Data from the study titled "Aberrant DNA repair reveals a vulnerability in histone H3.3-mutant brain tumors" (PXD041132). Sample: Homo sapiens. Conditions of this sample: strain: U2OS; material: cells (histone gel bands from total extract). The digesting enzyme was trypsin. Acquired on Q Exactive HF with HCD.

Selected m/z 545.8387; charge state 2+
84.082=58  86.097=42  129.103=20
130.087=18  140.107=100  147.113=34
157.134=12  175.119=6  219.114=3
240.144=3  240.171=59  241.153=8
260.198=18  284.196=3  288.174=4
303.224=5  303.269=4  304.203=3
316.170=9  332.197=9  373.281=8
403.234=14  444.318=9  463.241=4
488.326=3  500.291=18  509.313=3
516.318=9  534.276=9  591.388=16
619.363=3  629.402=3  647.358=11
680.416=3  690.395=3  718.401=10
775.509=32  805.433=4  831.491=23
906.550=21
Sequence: K[+56.0262]MK[+56.0262]FALLK
Estimated probability: 70%
Alternative assignments: [+56.0262]-KMK[+56.0262]FALLK (20%)
These differ only in where the modification sits.
Protein: Protein disulfide-isomerase A6 (PDIA6, Q15084) | Position in protein: 366-373 | Neutral mass: 1089.663 Da
Annotation (top candidate): K-17 immonium at 84.08, L/I immonium at 86.10, y1 at 147.11, y6 at 775.51, y7 at 906.55, y1-18 at 129.10, b3 at 500.29, y1-17 at 130.09, y2 at 260.20, y5 at 591.39, internal K[+56.0262]FA at 403.23, a1 at 157.13, b4 at 647.36, b5 at 718.40, internal MK[+56.0262]FA at 534.28, internal K[+56.0262]F at 332.20, internal K[+56.0262]FAL at 516.32, b2 at 316.17, y4 at 444.32, y3 at 373.28, internal MK[+56.0262]F at 463.24, a2 at 288.17, a4 at 619.36, internal K[+56.0262]F-28 at 304.20, internal FA at 219.11